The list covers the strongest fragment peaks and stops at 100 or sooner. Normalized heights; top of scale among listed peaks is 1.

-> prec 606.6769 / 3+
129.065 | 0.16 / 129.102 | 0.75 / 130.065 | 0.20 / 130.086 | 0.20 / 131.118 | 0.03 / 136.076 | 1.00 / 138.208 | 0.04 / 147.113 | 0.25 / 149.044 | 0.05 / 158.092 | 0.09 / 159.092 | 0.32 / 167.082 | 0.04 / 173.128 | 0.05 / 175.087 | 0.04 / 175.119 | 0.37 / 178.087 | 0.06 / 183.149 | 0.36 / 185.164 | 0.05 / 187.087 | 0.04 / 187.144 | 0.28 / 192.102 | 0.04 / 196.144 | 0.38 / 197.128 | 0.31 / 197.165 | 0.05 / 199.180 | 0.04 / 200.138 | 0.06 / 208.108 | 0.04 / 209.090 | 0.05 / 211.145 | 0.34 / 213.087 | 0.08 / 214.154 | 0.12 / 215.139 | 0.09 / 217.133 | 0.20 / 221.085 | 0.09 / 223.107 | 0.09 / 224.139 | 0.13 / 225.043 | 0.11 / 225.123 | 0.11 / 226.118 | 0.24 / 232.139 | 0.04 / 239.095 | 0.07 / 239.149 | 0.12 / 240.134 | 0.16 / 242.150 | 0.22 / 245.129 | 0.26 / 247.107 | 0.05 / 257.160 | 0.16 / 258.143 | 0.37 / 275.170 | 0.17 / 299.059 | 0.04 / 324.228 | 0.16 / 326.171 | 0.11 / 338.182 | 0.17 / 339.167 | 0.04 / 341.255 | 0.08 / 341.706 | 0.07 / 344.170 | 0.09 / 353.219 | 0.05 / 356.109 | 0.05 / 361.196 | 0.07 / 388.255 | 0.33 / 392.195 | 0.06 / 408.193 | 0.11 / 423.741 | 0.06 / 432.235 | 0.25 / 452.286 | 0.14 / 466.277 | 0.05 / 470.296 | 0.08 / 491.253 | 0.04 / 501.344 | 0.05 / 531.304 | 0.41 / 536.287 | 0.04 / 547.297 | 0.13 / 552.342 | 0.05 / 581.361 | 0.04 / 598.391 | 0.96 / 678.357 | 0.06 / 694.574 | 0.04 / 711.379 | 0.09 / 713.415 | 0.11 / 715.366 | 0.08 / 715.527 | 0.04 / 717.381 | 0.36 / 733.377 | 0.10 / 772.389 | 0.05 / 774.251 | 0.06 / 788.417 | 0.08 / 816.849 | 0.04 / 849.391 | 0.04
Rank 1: QINKPFYTLDPILQK
Estimated confidence: high, 99%
Elemental formula: C86H136N20O23; Calculated monoisotopic mass: 1817.0087 Da; Mass error: +0.1 ppm; Taxon: Priestia megaterium; Precursor neutral mass: 1817.009 Da
Matched peaks: 129.102 = y1-H2O+, 130.086 = y1-NH3+, 136.076 = immonium Y, 147.113 = y1+, 214.154 = a2+, 224.139 = b2-H2O+, 225.123 = b2-NH3+, 242.150 = b2+, 257.160 = y2-H2O+, 258.143 = y2-NH3+, 275.170 = y2+, 324.228 = internal-PIL, 326.171 = internal-LDP, 338.182 = b3-H2O+, 339.167 = b3-NH3+, 388.255 = y3+, 408.193 = internal-PFY, 452.286 = internal-PILQ, 466.277 = b4-H2O+, 501.344 = y4+, 536.287 = internal-KPFY, 581.361 = y5-NH3+, 598.391 = y5+, 711.379 = b6-NH3+, 713.415 = y6+

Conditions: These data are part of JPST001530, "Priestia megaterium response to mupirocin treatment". Sampled organism(s): Priestia megaterium NBRC 15308 = ATCC 14581. The sample: strain: NBRC 15308 (ATCC 14581). Protein cleavage by trypsin. These spectra were measured on Q Exactive.